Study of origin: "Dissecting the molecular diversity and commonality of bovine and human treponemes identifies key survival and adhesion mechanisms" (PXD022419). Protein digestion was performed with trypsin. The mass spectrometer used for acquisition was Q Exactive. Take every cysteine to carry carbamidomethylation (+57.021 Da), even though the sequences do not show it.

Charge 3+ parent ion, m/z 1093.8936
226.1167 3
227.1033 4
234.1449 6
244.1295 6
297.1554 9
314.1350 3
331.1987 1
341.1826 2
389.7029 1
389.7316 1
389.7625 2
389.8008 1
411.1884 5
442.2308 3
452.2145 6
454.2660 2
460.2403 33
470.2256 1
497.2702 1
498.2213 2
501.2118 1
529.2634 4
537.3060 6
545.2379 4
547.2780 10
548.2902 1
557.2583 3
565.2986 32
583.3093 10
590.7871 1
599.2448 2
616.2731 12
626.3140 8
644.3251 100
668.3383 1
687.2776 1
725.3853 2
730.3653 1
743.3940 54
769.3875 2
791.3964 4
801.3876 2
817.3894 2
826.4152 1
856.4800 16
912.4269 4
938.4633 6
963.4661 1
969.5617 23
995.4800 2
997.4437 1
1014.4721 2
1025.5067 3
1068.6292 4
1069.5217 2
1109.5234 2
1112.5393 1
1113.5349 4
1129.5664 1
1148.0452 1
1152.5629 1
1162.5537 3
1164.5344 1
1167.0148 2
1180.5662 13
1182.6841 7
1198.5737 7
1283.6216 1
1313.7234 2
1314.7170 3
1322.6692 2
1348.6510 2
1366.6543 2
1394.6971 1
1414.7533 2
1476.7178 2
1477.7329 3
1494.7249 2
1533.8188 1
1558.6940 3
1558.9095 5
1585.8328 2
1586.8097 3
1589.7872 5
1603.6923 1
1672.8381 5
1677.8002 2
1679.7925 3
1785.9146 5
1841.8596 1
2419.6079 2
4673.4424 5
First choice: EPDKIPEFGNAPAQLSGNTMNVLIVPSPESK
Match probability: 99%
Formula: C144H231N37O48S; Monoisotopic mass: 3278.6493 Da; Precursor mass error: +2.9 ppm; Backbone bonds with an ion: 19 of 30; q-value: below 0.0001; Protein: Sporulation and cell division repeat protein (TPHV1_80063, A0A0B7H241); Residues: 65-95; Observed mass: 3278.659 Da
Ion assignments: y2+ 234.14, y4+ 460.24, y5+ 547.28, y6+ 644.33, y7+ 743.39, y8+ 856.48, y9+ 969.56, y10+ 1068.63, y11+ 1182.68, y12+ 1313.72, y13+ 1414.75, y15+ 1585.83, y16+ 1672.84, b2+ 227.10, b4+ 470.23, b5+ 583.31, b11+ 1198.57, b13+ 1366.65, b14+ 1494.72, y4-H2O+ 442.23, y5-H2O+ 529.26, y6-H2O+ 626.31, y7-H2O+ 725.39, b4-H2O+ 452.21, b5-H2O+ 565.30, b7-H2O+ 791.40, b8-H2O+ 938.46, b9-H2O+ 995.48, b10-H2O+ 1109.52, b11-H2O+ 1180.57, b11-H2O++ 590.79, b13-H2O+ 1348.65, b14-H2O+ 1476.72, b15-H2O+ 1589.79, b16-NH3+ 1677.80, a3+ 314.14, int. DK 244.13, int. PAQ 297.16, int. PDK 341.18, int. PSPE 411.19, int. PDKI 454.27, int. PAQLS 497.27, int. PSPES 498.22, int. PEFGN 545.24, int. PEFGNA 616.27, y12+ M+1 1314.72